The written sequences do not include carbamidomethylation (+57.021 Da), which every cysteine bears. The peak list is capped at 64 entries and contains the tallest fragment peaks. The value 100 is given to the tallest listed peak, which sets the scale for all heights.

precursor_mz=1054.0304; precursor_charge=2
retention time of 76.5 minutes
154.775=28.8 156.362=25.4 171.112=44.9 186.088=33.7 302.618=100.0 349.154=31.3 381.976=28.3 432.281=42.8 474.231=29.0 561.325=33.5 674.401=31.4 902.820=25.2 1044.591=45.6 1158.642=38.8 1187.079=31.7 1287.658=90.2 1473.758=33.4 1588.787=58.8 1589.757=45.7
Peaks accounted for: 432.28: y_4 | 561.33: y_5 | 674.40: y_6 | 1044.59: y_10 | 1158.64: y_11 | 1287.66: y_12 | 1473.76: y_14 | 1588.79: y_15 | 171.11: b_2 | 186.09: internal AN
Proposed sequence: AVANYDSVENGEAIIETAIK
P(correct): 90%
Formula: C91H147N23O34; Calculated mass: 2106.0481 Da; Error: -0.9 ppm; Cleavages seen: 9 of 19; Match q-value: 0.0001; Protein match: Peroxisomal hydratase-dehydrogenase-epimerase (ASPBRDRAFT_36029, A0A1L9UYQ0); Location: 68-87; Observed mass: 2106.046 Da

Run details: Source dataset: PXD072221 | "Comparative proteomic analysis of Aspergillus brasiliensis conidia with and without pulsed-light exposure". The sample is from Aspergillus brasiliensis CBS 101740. Proteins briefly migrated in SDS-PAGE, excised as a single band, cysteines alkylated, trypsin digested; label-free LC-MS/MS on a Q Exactive HF. Protease: trypsin. The instrument was Q Exactive HF.